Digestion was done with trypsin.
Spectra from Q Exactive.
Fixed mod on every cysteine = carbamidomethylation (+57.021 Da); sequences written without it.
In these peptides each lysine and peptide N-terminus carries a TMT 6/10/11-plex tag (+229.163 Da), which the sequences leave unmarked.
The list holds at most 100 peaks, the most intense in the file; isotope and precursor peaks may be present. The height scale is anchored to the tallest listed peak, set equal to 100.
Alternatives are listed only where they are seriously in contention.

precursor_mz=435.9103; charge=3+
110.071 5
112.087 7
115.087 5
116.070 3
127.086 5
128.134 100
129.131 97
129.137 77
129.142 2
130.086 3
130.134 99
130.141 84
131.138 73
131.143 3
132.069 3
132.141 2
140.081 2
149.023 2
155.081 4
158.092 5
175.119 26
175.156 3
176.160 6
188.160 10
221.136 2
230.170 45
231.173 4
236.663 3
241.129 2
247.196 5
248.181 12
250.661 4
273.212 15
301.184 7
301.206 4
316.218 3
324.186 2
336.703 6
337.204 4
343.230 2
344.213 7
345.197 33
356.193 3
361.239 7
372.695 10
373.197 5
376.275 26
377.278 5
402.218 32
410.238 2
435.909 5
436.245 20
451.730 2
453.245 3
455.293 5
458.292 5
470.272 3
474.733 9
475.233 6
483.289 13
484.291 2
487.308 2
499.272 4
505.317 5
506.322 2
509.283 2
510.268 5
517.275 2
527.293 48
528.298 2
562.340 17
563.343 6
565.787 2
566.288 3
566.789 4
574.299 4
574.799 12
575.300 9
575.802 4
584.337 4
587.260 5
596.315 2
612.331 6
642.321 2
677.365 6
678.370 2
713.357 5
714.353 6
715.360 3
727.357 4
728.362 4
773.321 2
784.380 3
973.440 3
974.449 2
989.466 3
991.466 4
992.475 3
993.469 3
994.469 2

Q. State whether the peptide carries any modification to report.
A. Modifications to report: none.

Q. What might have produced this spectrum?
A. NREDGEK, firm

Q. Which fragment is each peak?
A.
376.275 y1+
505.317 y2+
562.340 y3+
677.365 y4+
344.213 b1+
250.661 b2++
372.695 b4++
487.308 y2-H2O+
483.289 b2-NH3+
612.331 b3-NH3+
727.357 b4-NH3+
784.380 b5-NH3+
316.218 a1+
435.909 precursor+++
112.087 immonium R-NH3
230.170 tag ion
128.134 reporter
129.131 reporter
129.137 reporter
129.142 reporter
130.134 reporter
130.141 reporter
131.138 reporter
131.143 reporter
132.141 reporter isotope
231.173 tag ion isotope
373.197 b4++ isotope
377.278 y1+ isotope
484.291 b2-NH3+ isotope
506.322 y2+ isotope
563.343 y3+ isotope
678.370 y4+ isotope
728.362 b4-NH3+ isotope

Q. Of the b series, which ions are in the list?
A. b1, b2 and b4.

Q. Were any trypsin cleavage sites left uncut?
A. The chain stayed uncut after R2, which makes 1.